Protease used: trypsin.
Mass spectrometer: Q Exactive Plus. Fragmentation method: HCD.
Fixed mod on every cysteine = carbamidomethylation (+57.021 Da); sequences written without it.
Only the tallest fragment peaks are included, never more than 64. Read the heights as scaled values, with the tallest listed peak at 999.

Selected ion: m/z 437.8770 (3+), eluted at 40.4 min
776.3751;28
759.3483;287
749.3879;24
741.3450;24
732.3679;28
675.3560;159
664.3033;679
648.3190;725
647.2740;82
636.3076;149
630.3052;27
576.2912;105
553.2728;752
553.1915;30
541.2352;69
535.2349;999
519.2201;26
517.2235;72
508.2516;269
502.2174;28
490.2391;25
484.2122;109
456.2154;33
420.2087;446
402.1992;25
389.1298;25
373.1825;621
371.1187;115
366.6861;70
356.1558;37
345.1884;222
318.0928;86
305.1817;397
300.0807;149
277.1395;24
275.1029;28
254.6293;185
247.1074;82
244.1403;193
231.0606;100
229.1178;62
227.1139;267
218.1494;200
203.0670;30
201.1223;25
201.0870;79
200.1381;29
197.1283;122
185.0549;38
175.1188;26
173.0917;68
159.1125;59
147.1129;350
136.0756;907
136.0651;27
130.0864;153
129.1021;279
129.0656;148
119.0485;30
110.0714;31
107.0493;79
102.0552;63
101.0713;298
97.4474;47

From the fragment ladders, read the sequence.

The 3+ precursor at m/z 437.8770 corresponds to a neutral mass of 1310.609 Da.

For the y series, read from the C-terminus and start from water plus a proton (19.018):
y1 147.1129: +128.0951 = K
y2 218.1494: +71.0365 = A
y3 305.1817: +87.0323 = S
y4 420.2087: +115.0270 = D
y5 535.2349: +115.0262 = tentatively D
y6 648.3190: +113.0841 = L/I
y7 776.3751: +128.0561 = Q
Between the last y ion and the whole peptide (MH+): 535.24 = an unread stretch

b series, N-terminal end first, starting from the mass of a proton (1.007):
b2 244.1403: +243.1330 = a gap consistent with D + K, or R + S
b3 373.1825: +129.0422 = E
b5 664.3033: +291.1208 = a gap consistent with Q + Y

From b 373.1825, y 776.3751 and the neutral mass: 163.07 = Y

Result: [243.1330 Da]EYQL[115.0262 Da]DSAK, incomplete where a mass is shown. Each L may be isoleucine.

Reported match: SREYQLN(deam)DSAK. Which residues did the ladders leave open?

243.1330 Da is SR, whose residues add up to 243.133.
115.0262 Da is N(deam), whose residues add up to 115.027.
Peptide mass: 1310.610 Da (calculated).

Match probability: 99%
Assigned peaks:
y5+ 535.2349
immonium Y 136.0756
y6+ 648.3190
b5+ 664.3033
b3+ 373.1825
y4+ 420.2087
y3+ 305.1817
y1+ 147.1129
immonium Q 101.0713
y7-NH3+ 759.3483
y1-H2O+ 129.1021
b2-NH3+ 227.1139
a3+ 345.1884
y2+ 218.1494
b2+ 244.1403
y1-NH3+ 130.0864
int N(deam)DS-H2O 300.0807
a5+ 636.3076
int N(deam)D 231.0606
int N(deam)DS 318.0928
b5-NH3+ 647.2740
y5-H2O+ 517.2235
immonium E 102.0552
int LN(deam) 229.1178
int DS-H2O 185.0549
b3-NH3+ 356.1558
int DS 203.0670
y2-H2O+ 200.1381
y7+ 776.3751
y6-H2O+ 630.3052
b4-NH3+ 519.2201
y4-H2O+ 402.1992
y2-NH3+ 201.1223
int N(deam)DSA 389.1298